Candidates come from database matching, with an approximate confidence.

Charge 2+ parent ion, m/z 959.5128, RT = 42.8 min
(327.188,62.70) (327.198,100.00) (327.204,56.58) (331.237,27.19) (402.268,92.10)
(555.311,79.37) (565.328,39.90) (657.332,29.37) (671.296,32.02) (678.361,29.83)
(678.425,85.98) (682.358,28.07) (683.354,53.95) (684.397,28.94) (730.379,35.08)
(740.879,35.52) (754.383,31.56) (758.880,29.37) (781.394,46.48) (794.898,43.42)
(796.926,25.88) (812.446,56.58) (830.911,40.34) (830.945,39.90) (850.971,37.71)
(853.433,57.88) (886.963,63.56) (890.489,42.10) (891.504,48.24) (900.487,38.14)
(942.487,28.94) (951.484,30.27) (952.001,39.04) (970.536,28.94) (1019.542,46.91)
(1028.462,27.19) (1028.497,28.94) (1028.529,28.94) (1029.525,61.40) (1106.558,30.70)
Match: VINLDKESEPDIYAAIK (0.99)
PTMs: none
Chemical formula: C86H140N20O29
Calculated mass: 1917.0095 Da
Matched intensity: 40%
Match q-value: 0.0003
Source protein: Phosphoenolpyruvate carboxykinase (ATP) (pckA, A0A5C6KYV7)
Position in protein: 284-300
Measured neutral mass: 1917.011 Da
Assigned peaks: y3 = 331.237; y4 = 402.268; y5 = 565.328; y6 = 678.425; y8 = 890.489; y9 = 1019.542; y10 = 1106.558; y12 2+ = 682.358; y15 2+ = 853.433; b3 = 327.204; b5 = 555.311; b7 = 812.446; b9 = 1028.529; b13 2+ = 758.880

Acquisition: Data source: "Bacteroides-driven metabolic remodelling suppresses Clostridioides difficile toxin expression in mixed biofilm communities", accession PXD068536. The sample was obtained from Phocaeicola dorei CL02T00C15. The sample: strain: CL02T00C15; medium: SAB+ broth. Digestion was done with trypsin. Mass spectrometer used: timsTOF Pro.